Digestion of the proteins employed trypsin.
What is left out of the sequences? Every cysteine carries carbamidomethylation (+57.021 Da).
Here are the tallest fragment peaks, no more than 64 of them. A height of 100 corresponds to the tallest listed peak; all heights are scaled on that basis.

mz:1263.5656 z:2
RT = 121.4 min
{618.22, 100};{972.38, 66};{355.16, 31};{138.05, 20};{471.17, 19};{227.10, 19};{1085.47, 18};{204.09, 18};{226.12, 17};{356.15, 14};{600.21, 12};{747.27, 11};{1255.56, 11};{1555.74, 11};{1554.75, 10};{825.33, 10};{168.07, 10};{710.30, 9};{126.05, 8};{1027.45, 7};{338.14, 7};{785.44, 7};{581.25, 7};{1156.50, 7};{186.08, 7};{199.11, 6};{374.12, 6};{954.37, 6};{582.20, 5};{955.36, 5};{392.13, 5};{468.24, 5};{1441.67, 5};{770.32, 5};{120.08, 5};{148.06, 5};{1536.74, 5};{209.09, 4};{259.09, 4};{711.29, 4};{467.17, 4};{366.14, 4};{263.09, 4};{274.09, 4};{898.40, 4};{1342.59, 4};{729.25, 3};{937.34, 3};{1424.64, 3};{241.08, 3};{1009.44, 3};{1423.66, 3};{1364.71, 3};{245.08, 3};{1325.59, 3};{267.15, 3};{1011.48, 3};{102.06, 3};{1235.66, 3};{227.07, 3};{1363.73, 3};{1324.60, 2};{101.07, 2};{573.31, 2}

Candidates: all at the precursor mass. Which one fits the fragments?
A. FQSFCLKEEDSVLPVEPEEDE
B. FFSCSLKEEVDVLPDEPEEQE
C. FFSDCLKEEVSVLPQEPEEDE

Answer C: FFSDCLKEEVSVLPQEPEEDE. Matched b and y ions stand at 5 for A, 6 for B and 15 for C.

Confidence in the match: firm
Peak annotations: 148.06 is y_1+; 263.09 is y_2+; 392.13 is y_3+; 618.22 is y_5+; 747.27 is y_6+; 972.38 is y_8+; 1085.47 is y_9+; 770.32 is b_6+; 898.40 is b_7+; 1027.45 is b_8+; 1156.50 is b_9+; 1255.56 is b_10+; 1342.59 is b_11+; 1441.67 is b_12+; 1554.75 is b_13+; 245.08 is y_2-H2O+; 374.12 is y_3-H2O+; 600.21 is y_5-H2O+; 729.25 is y_6-H2O+; 954.37 is y_8-H2O+; 955.36 is y_8-NH3+; 1009.44 is b_8-H2O+; 1324.60 is b_11-H2O+; 1423.66 is b_12-H2O+; 1424.64 is b_12-NH3+; 1536.74 is b_13-H2O+; 267.15 is a_2+; 199.11 is internal-EP-CO; 209.09 is internal-EP-H2O; 226.12 is internal-PQ; 227.10 is internal-EP; 241.08 is internal-EE-H2O; 259.09 is internal-EE; 338.14 is internal-EPE-H2O; 355.16 is internal-PQE; 356.15 is internal-EPE; 468.24 is internal-LPQE; 471.17 is internal-PEED; 581.25 is internal-PQEPE; 710.30 is internal-PQEPEE; 101.07 is Q immonium; 102.06 is E immonium; 120.08 is F immonium